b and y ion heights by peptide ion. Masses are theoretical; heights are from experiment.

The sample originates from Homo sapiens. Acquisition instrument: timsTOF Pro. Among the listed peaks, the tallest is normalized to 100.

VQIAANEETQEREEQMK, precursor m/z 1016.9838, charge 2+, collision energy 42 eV
228.134 100 b2
483.293 45 b5
820.398 53 y6
855.421 28 b8
1436.632 35 y11

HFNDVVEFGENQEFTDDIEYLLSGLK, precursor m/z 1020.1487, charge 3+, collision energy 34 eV
317.218 35 y3
404.250 95 y4
514.204 31 b4
517.334 65 y5
587.762 50 b10²⁺
613.273 100 b5
630.419 52 y6
633.335 14 y11²⁺
708.813 68 b12²⁺
712.341 49 b6
757.393 76 y13²⁺
773.334 61 b13²⁺
793.482 50 y7
841.384 7 b7
846.868 62 b14²⁺
897.392 68 b15²⁺
922.524 36 y8
942.965 46 y16²⁺
954.905 62 b16²⁺
988.452 43 b8
1012.419 44 b17²⁺
1035.609 14 y9
1035.997 5 y18²⁺
1045.474 27 b9
1068.961 39 b18²⁺
1109.531 65 y19²⁺
1133.482 54 b19²⁺
1150.635 58 y10
1174.052 39 y20²⁺
1174.516 59 b10
1215.014 40 b20²⁺
1265.662 43 y11
1366.710 6 y12
1416.618 16 b12

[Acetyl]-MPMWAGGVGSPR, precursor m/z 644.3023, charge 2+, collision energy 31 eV
515.294 67 y5
588.231 28 b4
629.337 30 y7
659.268 15 b5
700.374 100 y8
929.401 10 b9

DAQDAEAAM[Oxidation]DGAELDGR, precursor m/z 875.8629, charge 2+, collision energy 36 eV
460.251 50 y4
501.194 65 b5
589.294 71 y5
630.237 100 b6
701.274 54 b7
772.311 82 b8
979.415 57 y9

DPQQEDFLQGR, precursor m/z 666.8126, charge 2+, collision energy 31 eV
213.087 29 b2
232.140 35 y2
341.146 35 b3
360.199 20 y3
469.204 100 b4
473.283 28 y4
598.247 20 b5
620.352 31 y5
735.378 8 y6
860.342 24 b7
864.421 58 y7
973.426 26 b8
992.480 17 y8
1120.538 19 y9

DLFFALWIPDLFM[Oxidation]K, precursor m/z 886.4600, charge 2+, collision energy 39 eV
229.118 14 b2
294.148 16 y2
376.187 44 b3
441.217 16 y3
523.255 22 b4
554.301 28 y4
594.292 37 b5
669.328 5 y5
707.376 17 b6
766.380 100 y6
879.464 53 y7
893.456 16 b7
1006.540 2 b8
1065.544 39 y8
1103.592 12 b9
1178.628 18 y9
1249.665 11 y10
1396.733 14 y11
1478.772 12 b12

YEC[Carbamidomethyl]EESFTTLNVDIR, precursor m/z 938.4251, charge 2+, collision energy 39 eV
288.203 100 y2
616.341 51 y5
729.425 84 y6
798.261 7 b6
931.521 69 y8
1294.664 50 y11